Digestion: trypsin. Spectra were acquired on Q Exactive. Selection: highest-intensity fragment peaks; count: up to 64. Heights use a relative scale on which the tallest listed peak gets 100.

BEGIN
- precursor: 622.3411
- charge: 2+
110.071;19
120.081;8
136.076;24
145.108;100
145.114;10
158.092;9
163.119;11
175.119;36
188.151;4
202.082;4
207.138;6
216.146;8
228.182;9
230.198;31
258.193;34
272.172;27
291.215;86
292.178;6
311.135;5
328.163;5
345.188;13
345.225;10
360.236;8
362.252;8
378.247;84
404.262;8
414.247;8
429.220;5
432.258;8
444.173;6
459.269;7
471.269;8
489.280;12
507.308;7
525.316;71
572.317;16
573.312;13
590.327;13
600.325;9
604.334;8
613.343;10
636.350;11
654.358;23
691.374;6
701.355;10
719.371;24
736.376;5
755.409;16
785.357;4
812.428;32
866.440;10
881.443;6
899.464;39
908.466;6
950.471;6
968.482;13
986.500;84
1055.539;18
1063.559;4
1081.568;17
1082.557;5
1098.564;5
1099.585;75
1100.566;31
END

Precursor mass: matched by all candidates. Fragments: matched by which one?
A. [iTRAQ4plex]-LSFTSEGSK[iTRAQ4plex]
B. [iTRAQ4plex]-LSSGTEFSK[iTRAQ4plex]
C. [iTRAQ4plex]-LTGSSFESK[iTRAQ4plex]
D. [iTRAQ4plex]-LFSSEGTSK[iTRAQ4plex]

B, [iTRAQ4plex]-LSSGTEFSK[iTRAQ4plex]. Matched b and y ions by option: 7 for A, 15 for B, 7 for C and 5 for D.

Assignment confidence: confident, 99%
Interpreted peaks: 145.108 is tag ion; 291.215 is y1; 378.247 is y2; 986.500 is y8; 525.316 is y3; 899.464 is y7; 258.193 is b1; 812.428 is y6; 230.198 is a1; 719.371 is b6; 654.358 is y4; 755.409 is y5; 572.317 is b5-H2O; 968.482 is y8-H2O; 590.327 is b5; 489.280 is b4; 636.350 is y4-H2O; 701.355 is b6-H2O; 613.343 is prec-H2O²⁺; 866.440 is b7; 345.225 is b2; 471.269 is b4-H2O; 432.258 is b3; 414.247 is b3-H2O; 360.236 is y2-H2O; 404.262 is a3; 120.081 is immonium F; 507.308 is y3-H2O; 691.374 is a6; 881.443 is y7-H2O